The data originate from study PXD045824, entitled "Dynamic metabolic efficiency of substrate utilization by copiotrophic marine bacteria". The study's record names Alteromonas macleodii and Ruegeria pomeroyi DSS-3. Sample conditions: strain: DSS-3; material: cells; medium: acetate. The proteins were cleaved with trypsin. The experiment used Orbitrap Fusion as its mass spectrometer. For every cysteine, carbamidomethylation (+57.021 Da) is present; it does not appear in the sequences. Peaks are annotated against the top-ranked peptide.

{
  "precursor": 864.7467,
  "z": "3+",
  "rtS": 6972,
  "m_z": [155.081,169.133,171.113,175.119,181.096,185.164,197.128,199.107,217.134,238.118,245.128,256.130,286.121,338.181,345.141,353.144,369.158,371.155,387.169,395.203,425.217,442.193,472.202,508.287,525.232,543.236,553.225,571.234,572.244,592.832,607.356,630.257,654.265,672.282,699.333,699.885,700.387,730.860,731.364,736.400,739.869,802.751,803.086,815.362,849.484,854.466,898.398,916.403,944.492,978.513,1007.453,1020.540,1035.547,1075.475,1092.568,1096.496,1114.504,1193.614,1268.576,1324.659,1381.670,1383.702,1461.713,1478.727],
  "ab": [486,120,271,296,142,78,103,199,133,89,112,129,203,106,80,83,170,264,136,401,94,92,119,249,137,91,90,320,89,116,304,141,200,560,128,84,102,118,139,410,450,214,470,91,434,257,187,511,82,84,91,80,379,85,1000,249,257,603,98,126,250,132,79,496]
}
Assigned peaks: y1 at 175.119, y2 at 338.181, y3 at 395.203, y4 at 508.287, y5 at 607.356, y6 at 736.400, y7 at 849.484, y9 at 1035.547, y10 at 1092.568, y11 at 1193.614, y12 at 1324.659, y13 at 1381.670, y14 at 1478.727, y14++ at 739.869, b2 at 199.107, b3 at 256.130, b5 at 472.202, b6 at 543.236, b7 at 672.282, b9 at 916.403, b11 at 1114.504, b13 at 1268.576, y14-NH3 at 1461.713, y14-H2O++ at 730.860, b2-H2O at 181.096, b3-H2O at 238.118, b6-H2O at 525.232, b9-H2O at 898.398, b11-H2O at 1096.496, a2 at 171.113, int PG at 155.081, int PF-CO at 217.134, int PF at 245.128, int PGM at 286.121, int GTDA at 345.141, int PGTD at 371.155, int TPGM at 387.169, int PGTDA at 442.193, int PGTDAE at 571.234, y14-H2O++ isotope at 731.364
Plausible peptides:
1. TPGTDAEPFPTPGMTGGEIEVLGYR (98%)
Theoretical neutral mass: 2591.2214 Da
Precursor error: -1.2 ppm
Share of listed intensity explained: 77%
Bonds covered: 19 of 24
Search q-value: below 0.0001
Source protein: Isobutyryl-CoA dehydrogenase (SPO0693, Q5LVK7)
Residues: 365-389
Taxon: Ruegeria pomeroyi
Observed mass: 2591.218 Da
Order not shown by the fragments: T1-P2, T4-D5, P8-F9, P10-T11, G17-E18